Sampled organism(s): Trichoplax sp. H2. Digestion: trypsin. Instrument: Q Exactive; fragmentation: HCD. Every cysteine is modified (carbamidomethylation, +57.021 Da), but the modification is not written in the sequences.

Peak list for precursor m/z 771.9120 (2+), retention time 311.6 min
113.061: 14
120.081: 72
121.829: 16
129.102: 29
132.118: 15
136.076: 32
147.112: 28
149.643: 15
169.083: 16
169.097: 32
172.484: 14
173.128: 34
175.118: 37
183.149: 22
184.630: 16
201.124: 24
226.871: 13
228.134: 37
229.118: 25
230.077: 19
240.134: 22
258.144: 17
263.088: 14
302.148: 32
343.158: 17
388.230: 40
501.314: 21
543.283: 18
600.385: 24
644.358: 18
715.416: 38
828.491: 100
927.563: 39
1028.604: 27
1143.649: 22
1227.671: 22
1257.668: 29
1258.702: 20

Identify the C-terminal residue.
Arginine, i.e. R.

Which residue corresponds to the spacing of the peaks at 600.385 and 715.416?
A residue mass of 115.027, that of aspartate (D), matches the observed gap of 115.031.

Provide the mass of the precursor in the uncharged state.
1541.809 Da = 2 × (m/z − 1.00728).

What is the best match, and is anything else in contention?
- GDINDTVLDVLGGVR (very strong)

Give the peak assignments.
175.118 -> y_1+; 388.230 -> y_4+; 501.314 -> y_5+; 600.385 -> y_6+; 715.416 -> y_7+; 828.491 -> y_8+; 927.563 -> y_9+; 1028.604 -> y_10+; 1143.649 -> y_11+; 1257.668 -> y_12+; 258.144 -> a_3+; 228.134 -> int. LGG

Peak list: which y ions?
y1, y4, y5, y6, y7, y8, y9, y10, y11 and y12.

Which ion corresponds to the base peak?
The peak at m/z 828.491 comes from y_8+, that is, the last 8 residues (LDVLGGVR), charge 1+.

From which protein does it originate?
GMP reductase (TRIADDRAFT_63276, B3RVD3, Trichoplax adhaerens), residues 299 to 313.

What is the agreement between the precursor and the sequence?
The expected m/z is 771.9097, making the error +2.9 ppm.